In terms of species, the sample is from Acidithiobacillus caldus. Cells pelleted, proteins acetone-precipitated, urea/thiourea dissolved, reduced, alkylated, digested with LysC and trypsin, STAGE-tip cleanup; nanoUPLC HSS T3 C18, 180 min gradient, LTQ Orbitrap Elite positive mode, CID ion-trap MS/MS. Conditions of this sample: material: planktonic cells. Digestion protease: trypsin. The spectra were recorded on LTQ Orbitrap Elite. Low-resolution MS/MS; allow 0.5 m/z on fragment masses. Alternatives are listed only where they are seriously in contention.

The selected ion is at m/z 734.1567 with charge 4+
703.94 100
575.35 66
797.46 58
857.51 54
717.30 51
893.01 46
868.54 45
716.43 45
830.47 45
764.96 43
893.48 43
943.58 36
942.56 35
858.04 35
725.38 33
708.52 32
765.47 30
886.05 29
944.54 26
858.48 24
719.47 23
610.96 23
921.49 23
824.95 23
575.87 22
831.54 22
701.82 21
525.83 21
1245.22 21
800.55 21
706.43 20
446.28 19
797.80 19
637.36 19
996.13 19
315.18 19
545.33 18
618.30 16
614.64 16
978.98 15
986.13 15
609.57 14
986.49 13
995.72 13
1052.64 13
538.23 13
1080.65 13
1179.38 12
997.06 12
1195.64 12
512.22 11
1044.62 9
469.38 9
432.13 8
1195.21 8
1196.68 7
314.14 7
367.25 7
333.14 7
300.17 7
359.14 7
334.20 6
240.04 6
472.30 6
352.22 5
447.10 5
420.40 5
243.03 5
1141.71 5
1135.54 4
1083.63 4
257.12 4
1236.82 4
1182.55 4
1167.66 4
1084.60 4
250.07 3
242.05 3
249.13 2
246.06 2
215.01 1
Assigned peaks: y(5) 545.33, y(23)^3 797.46, b(2) 215.01, b(4) 359.14, y(13)-NH3 1236.82, b(20)-H2O^2 996.13, b(24)^2 or y(23)^2 1195.64
ID: DVSGEGVQQALLKLIEGTVASVPPQGGRK, 90%
Mods: none
Elemental formula: C127H217N37O42
Theoretical neutral mass: 2932.5982 Da
Error: -0.2 ppm
Share of listed intensity explained: 8%
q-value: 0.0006
Source protein: ATP-dependent Clp protease ATP-binding subunit ClpX (clpX, A0A1E7YN30)
Protein positions: 204-232
Species: Acidithiobacillus caldus